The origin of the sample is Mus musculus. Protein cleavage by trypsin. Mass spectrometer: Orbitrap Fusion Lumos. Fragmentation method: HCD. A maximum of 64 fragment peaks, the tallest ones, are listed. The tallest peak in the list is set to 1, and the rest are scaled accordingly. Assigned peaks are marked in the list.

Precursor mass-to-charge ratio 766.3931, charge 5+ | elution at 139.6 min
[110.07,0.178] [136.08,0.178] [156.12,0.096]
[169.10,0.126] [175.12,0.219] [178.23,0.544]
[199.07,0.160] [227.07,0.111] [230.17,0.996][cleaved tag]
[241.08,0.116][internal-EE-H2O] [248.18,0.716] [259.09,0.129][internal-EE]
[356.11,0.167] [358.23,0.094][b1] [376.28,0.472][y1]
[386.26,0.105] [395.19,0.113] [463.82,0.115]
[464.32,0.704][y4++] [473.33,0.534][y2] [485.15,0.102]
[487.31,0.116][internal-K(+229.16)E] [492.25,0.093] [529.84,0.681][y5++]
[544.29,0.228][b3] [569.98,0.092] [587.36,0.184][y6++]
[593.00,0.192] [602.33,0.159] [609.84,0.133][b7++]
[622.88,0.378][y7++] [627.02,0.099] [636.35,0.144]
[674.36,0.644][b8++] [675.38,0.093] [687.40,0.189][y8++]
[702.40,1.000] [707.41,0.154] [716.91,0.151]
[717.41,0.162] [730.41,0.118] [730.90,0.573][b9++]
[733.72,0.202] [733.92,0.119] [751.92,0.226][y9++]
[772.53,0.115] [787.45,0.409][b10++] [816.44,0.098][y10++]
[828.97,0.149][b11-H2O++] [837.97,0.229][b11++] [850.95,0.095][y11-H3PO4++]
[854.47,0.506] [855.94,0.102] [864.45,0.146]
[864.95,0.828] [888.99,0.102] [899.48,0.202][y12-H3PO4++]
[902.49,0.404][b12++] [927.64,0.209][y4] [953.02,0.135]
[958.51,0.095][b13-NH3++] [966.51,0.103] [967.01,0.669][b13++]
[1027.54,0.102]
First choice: (+229.16)-QADSETK(+229.16)EIITEEPS(+79.97)EEEADMPK(+229.16)PK(+229.16)
Probability correct: 99%
Could also be: none found
Mods: a TMT 6/10/11-plex tag on the N-terminus, a TMT 6/10/11-plex tag on K7, phosphorylation on S15, a TMT 6/10/11-plex tag on K23 and a TMT 6/10/11-plex tag on K25; Calculated monoisotopic mass: 3826.9247 Da; Precursor mass error: +1.2 ppm; Source protein: Nucleolar RNA helicase 2 (Ddx21, Q9JIK5); Measured neutral mass: 3826.929 Da